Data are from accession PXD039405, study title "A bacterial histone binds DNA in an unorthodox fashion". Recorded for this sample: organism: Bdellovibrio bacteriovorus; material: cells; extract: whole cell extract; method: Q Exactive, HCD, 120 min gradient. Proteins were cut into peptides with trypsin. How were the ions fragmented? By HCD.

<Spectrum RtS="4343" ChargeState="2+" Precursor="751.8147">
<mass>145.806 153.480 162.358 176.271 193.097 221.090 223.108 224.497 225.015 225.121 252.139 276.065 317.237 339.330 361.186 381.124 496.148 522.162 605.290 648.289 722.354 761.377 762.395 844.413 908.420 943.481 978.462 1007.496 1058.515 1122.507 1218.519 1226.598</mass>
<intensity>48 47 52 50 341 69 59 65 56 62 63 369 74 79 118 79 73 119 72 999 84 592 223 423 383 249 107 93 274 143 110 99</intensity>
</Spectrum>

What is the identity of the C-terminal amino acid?
Arginine [R].

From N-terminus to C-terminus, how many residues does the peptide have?
The peptide is 13 residues long.

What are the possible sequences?
GYC(+57.02)DVM(+15.99)IGTEGER [very high, 99%]

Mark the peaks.
y3+ 361.186; y6+ 648.289; y7+ 761.377; y8+ 908.420; y9+ 1007.496; y10+ 1122.507; b2+ 221.090; b3+ 381.124; b4+ 496.148; y8-CH4SO+ 844.413; y9-CH4SO+ 943.481; y10-CH4SO+ 1058.515; a2+ 193.097; C(+57.02)D internal 276.065

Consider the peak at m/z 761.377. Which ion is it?
The ion y7+ accounts for m/z 761.377: the last 7 residues (IGTEGER), charge 1+.

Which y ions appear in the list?
y3, y6, y7, y8, y9 and y10.